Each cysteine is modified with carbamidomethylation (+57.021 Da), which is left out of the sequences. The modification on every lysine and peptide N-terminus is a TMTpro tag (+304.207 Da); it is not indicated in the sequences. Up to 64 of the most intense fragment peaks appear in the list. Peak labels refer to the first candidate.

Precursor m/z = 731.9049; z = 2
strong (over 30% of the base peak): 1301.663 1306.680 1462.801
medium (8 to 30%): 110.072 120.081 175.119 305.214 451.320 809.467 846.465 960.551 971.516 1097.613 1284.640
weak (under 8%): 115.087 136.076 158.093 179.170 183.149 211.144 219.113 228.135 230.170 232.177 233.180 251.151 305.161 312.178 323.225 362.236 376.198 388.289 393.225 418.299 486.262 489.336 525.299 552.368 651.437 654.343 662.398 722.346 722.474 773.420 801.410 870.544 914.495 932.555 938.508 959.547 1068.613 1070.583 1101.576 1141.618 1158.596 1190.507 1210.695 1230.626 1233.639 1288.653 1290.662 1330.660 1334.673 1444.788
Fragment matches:
- y1 +R, 175.119
- y3 +AF, 393.225
- y6 +LGV, 662.398
- y7 +F, 809.467
- y8 +E, 938.508
- y9 +Y, 1101.576
- b1 +G, 362.236
- b2 +Y, 525.299
- b3 +E, 654.343
- b4 +F, 801.410
- b5 +L, 914.495
- b6 +G, 971.516
- b7 +V, 1070.583
- b8 +A, 1141.618
- y1-NH3, 158.093
- y2-NH3, 305.161
- y3-NH3, 376.198
- a4, 773.420
- p, 1462.801
- imm(F), 120.081
- imm(Y), 136.076
- cleaved tag, 305.214
Suggested sequence: GYEFLGVAFR
Match probability: 0.99
Modified residues: only the fixed ones; Monoisotopic mass: 1461.7941 Da; Bond coverage: 9 of 9; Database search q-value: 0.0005; Protein match: F-box/SPRY domain-containing protein 1 (FBXO45, A0A9F2QZB6); Observed mass: 1461.795 Da; Order not fixed by the main ion series: none

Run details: Source species: Python bivittatus. The sample: material: heart ventricle tissue; mixed: pooled feeding timepoints (TMT multiplex). The proteins were cleaved with trypsin. Source instrument: Q Exactive HF-X. Processing: isotope clusters collapsed and converted to charge 1; other peaks left as measured.